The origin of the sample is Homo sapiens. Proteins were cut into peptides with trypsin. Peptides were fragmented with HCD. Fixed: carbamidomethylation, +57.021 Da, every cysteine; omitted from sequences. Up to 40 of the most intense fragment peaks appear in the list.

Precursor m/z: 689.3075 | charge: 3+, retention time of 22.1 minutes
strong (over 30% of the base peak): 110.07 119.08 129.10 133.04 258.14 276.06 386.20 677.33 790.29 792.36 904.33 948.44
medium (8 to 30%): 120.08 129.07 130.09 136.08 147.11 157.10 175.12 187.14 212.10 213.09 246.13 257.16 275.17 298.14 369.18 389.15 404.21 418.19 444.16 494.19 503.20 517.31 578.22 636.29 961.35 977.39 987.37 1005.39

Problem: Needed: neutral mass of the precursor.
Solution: 2064.901 Da. Working: subtract the proton mass 1.00728 from the m/z, then multiply by 3.

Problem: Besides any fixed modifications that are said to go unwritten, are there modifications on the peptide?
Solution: No reportable modification.

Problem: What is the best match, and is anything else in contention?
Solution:
1) TCRCPDNTLGVDCIEQK	0.99

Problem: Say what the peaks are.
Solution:
147.11,y1
275.17,y2
404.21,y3
677.33,y5
792.36,y6
948.44,y8
418.19,b3
578.22,b4
790.29,b6
904.33,b7
1005.39,b8
503.20,b8++
129.10,y1-H2O
130.09,y1-NH3
257.16,y2-H2O
258.14,y2-NH3
386.20,y3-H2O
444.16,b7-NH3++
987.37,b8-H2O
494.19,b8-H2O++
977.39,a8
157.10,internal-GV
213.09,internal-PD
276.06,internal-DC
389.15,internal-DCI
133.04,imm C(cam)

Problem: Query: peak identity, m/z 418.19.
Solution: The ion b3 gives the peak at m/z 418.19; it corresponds to the first 3 residues (TCR), charge 1+.